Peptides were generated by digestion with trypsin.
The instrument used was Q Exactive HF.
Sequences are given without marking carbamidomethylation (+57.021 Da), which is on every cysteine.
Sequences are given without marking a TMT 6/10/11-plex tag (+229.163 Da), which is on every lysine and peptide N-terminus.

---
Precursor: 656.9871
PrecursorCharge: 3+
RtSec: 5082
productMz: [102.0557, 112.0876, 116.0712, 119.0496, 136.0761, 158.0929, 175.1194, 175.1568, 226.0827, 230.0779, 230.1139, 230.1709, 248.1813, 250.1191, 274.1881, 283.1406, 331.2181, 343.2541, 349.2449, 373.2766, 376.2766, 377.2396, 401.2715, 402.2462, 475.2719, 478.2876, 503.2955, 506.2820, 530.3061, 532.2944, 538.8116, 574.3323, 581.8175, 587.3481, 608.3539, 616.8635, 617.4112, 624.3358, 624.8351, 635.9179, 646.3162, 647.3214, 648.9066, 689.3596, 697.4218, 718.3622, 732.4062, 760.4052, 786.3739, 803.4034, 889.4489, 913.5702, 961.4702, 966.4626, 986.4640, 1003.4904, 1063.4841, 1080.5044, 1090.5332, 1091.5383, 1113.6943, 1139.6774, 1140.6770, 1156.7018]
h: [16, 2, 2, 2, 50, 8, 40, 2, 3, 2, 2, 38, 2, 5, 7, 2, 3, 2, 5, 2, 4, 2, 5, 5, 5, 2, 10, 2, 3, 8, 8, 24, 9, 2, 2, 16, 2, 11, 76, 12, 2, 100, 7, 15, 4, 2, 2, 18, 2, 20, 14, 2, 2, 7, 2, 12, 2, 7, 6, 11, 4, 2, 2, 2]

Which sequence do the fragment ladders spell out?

The precursor has m/z 656.9871 and charge 3+, which gives a neutral mass of 1967.939 Da.

Reading the y ions from the C-terminus, with water plus a proton (19.018) as the start:
y1 175.1194: +156.1016 = R
y2 274.1881: +99.0687 = V
y3 402.2462: +128.0581 = Q
y4 503.2955: +101.0493 = T
y5 574.3323: +71.0368 = A
y6 689.3596: +115.0273 = D
y7 803.4034: +114.0438 = N
y8 966.4626: +163.0592 = Y
y9 1080.5044: +114.0418 = N
Remaining mass between the last y ion and MH+: 888.44 = residues not identified by this step

b-ion ladder, read starting at the N-terminus, from a single proton (1.007):
b1 331.2181: +330.2108 = T with the terminal +229.16
b3 475.2719: +144.0538 = perhaps G + S (order unknown)
b4 532.2944: +57.0225 = G
b5 647.3214: +115.0270 = D
b6 760.4052: +113.0838 = L/I
b7 889.4489: +129.0437 = E
b8 1003.4904: +114.0415 = N

Partial sequence: T<144.0538>GDLENYNDATQVR. L stands for leucine or isoleucine, which have the same mass.

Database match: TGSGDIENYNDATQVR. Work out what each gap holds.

- GS: calculated 144.053, observed 144.0538
The whole peptide comes to 1967.939 Da, against 1967.939 measured.

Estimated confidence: 99%
Ions assigned:
* 102.0557 = E immonium
* 112.0876 = R-NH3 immonium
* 136.0761 = Y immonium
* 158.0929 = y(1)-NH3+
* 175.1194 = y(1)+
* 230.0779 = internal-ND
* 230.1139 = internal-TQ
* 230.1709 = cleaved tag
* 274.1881 = y(2)+
* 331.2181 = b(1)+
* 402.2462 = y(3)+
* 475.2719 = b(3)+
* 503.2955 = y(4)+
* 532.2944 = b(4)+
* 574.3323 = y(5)+
* 647.3214 = b(5)+
* 689.3596 = y(6)+
* 732.4062 = a(6)+
* 760.4052 = b(6)+
* 786.3739 = y(7)-NH3+
* 803.4034 = y(7)+
* 889.4489 = b(7)+
* 966.4626 = y(8)+
* 986.4640 = b(8)-NH3+
* 1003.4904 = b(8)+
* 1063.4841 = y(9)-NH3+
* 1080.5044 = y(9)+